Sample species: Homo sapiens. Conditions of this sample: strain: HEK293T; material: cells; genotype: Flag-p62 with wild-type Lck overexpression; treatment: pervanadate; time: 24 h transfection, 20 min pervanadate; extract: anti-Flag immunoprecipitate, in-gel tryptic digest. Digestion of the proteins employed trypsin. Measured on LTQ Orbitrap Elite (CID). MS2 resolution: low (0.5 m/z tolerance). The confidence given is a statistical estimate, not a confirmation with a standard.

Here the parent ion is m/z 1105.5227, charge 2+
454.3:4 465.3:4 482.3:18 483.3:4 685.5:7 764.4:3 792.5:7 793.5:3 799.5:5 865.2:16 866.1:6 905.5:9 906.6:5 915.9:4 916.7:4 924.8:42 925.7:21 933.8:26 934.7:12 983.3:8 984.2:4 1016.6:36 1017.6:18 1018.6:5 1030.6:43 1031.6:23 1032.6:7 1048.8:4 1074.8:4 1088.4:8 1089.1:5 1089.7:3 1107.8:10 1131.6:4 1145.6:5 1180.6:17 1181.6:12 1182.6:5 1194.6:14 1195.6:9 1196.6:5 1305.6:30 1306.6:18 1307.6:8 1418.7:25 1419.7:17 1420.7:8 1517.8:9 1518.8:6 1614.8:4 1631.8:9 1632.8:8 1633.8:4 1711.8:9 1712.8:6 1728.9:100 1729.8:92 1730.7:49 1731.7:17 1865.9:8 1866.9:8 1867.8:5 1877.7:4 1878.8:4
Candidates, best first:
#1 NMVHPNVIC[Carbamidomethyl]DGC[Propionamide]NGPVVGTR (fair, 75%)
#2 another sequence or form (speculative, 25%)
Interpreted peaks: {"1728.9": "y16", "1729.8": "y16 M+1", "1030.6": "y10", "924.8": "y17-H2O 2+", "1305.6": "y12", "933.8": "y17 2+", "1418.7": "y13", "1031.6": "y10 M+1", "1306.6": "y12 M+1", "482.3": "b4", "1419.7": "y13 M+1", "1180.6": "b10", "865.2": "y16 2+", "1181.6": "b10 M+1", "1631.8": "y15", "1517.8": "y14", "905.5": "b8", "1711.8": "y16-NH3", "1866.9": "y17 M+1", "983.3": "y18 2+", "1632.8": "y15 M+1", "1865.9": "y17", "685.5": "y7", "792.5": "b7", "1712.8": "y16-NH3 M+1", "1518.8": "y14 M+1", "906.6": "b8 M+1", "799.5": "y8", "1145.6": "y11", "1048.8": "y19 2+", "483.3": "b4 M+1", "454.3": "a4", "465.3": "b4-NH3", "1614.8": "y15-NH3", "793.5": "b7 M+1", "764.4": "a7"}